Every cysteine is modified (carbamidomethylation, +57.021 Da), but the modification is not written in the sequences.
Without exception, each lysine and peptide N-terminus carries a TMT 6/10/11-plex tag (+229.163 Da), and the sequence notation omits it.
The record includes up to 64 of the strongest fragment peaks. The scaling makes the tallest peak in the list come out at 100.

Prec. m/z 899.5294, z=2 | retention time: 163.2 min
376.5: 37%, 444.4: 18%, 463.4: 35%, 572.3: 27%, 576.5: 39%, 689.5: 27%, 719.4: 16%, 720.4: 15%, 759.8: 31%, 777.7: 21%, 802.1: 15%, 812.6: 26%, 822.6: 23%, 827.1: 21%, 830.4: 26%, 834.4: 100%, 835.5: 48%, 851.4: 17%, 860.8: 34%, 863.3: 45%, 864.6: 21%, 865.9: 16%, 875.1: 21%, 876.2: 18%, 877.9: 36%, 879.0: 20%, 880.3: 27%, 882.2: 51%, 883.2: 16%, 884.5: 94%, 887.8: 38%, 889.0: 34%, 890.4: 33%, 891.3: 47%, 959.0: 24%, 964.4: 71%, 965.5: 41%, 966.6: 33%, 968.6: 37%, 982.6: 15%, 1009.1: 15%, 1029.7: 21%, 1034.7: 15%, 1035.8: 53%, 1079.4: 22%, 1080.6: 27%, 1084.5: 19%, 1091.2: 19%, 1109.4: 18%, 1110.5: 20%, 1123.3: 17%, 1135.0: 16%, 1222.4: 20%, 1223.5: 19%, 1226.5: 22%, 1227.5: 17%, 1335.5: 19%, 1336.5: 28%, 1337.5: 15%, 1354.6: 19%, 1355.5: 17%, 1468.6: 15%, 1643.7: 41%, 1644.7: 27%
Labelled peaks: 376.5: y1, 444.4: b2, 463.4: y2, 572.3: b3, 576.5: y3, 689.5: y4, 719.4: b4, 834.4: b5, 835.5: b5+i, 890.4: prec-H2O²⁺, 964.4: y6, 965.5: y6+i, 1079.4: y7, 1109.4: b7, 1226.5: y8, 1227.5: y8+i, 1354.6: y9, 1355.5: y9+i
Interpretation: TIQFDFQILSK
Posterior probability: 99%
Modified residues: only the fixed ones
Molecular formula: C79[13C]8H138N16[15N]2O22
Monoisotopic mass: 1797.0442 Da
Precursor error: +0.0 ppm
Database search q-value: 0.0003
From protein: Integrin alpha-5 (ITGA5, P08648)
Protein positions: 760-770
Species: Homo sapiens

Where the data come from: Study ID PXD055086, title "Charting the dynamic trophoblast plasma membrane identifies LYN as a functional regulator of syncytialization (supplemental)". The sample material stems from Homo sapiens. Sample details: extract: streptavidin enrichment of proximity-biotinylated plasma membrane proteins. Digestion: trypsin. Mass spectrometer: Orbitrap Fusion Lumos. Fragmentation method: CID. Expect fragment mass errors of up to 0.5 m/z.